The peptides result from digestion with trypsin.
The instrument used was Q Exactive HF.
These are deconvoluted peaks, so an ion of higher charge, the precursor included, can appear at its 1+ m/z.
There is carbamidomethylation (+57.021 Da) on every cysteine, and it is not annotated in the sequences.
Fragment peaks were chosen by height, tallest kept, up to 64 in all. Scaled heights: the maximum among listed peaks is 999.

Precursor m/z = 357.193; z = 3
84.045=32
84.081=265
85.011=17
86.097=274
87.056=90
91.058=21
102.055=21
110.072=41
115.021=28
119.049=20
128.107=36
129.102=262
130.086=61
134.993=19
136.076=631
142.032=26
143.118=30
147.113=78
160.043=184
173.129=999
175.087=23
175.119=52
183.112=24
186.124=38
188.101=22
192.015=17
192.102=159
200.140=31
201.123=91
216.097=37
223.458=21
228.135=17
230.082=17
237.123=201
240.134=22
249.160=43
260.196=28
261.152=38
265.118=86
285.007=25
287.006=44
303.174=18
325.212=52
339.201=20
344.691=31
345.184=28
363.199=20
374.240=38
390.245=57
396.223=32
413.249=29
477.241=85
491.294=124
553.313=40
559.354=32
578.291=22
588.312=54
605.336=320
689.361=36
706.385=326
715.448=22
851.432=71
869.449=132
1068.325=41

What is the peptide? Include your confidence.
{"SLYTNTSRK": "very strong, 99%"}

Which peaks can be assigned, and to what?
* 84.081 = immonium K-NH3
* 86.097 = immonium L/I
* 87.056 = immonium N
* 129.102 = y1-H2O
* 130.086 = y1-NH3
* 136.076 = immonium Y
* 147.113 = y1
* 173.129 = a2
* 183.112 = b2-H2O
* 188.101 = int(TN-CO)
* 201.123 = b2
* 216.097 = int(TN)
* 237.123 = int(YT-CO)
* 265.118 = int(YT)
* 303.174 = y5++
* 344.691 = y6-H2O++
* 345.184 = y6-NH3++
* 390.245 = y3
* 491.294 = y4
* 588.312 = y5-NH3
* 605.336 = y5
* 689.361 = y6-NH3
* 706.385 = y6
* 851.432 = y7-H2O
* 869.449 = y7

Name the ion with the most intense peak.
The signal at m/z 173.129 is annotated a2: the first 2 residues (SL), charge 1+, minus CO.

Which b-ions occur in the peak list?
b2.

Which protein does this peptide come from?
Large ribosomal subunit protein uL3 (RPL3, P14126, Saccharomyces cerevisiae), residues 341 to 349.